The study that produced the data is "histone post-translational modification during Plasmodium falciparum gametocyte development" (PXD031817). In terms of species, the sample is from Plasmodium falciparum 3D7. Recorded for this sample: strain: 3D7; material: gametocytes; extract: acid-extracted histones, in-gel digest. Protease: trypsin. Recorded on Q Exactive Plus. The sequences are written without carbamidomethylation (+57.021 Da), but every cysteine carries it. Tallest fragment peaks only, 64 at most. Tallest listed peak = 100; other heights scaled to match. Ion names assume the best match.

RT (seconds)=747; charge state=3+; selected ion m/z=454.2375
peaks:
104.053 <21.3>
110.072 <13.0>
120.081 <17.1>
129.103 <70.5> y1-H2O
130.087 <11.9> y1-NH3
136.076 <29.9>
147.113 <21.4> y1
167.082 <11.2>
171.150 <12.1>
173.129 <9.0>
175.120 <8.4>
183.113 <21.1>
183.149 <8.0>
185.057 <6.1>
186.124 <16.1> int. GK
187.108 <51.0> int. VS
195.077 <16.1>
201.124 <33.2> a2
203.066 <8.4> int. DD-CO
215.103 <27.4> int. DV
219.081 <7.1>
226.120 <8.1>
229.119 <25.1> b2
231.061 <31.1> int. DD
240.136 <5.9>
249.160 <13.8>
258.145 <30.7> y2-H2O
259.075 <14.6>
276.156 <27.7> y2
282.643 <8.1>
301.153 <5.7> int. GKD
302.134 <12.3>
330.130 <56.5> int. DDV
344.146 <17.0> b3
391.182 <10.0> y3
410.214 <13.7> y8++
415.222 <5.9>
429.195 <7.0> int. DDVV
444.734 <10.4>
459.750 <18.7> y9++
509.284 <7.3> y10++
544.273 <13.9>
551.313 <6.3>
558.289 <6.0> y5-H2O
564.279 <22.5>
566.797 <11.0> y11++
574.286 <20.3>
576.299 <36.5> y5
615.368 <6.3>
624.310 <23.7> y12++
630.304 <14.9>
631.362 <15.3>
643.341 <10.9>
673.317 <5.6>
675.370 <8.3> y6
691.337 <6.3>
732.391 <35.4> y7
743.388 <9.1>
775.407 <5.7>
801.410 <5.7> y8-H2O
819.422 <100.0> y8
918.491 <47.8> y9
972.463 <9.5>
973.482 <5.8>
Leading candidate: IDDVVSGVGKDEK, 99%
Modified residues: none | Molecular formula: C57H97N15O23 | Share of listed intensity explained: 65% | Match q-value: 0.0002 | Protein match: T-complex protein 1 subunit gamma (PF3D7_1229500, Q8I5C4) | Organism: Plasmodium falciparum | Order not fixed by the main ion series: G9-K10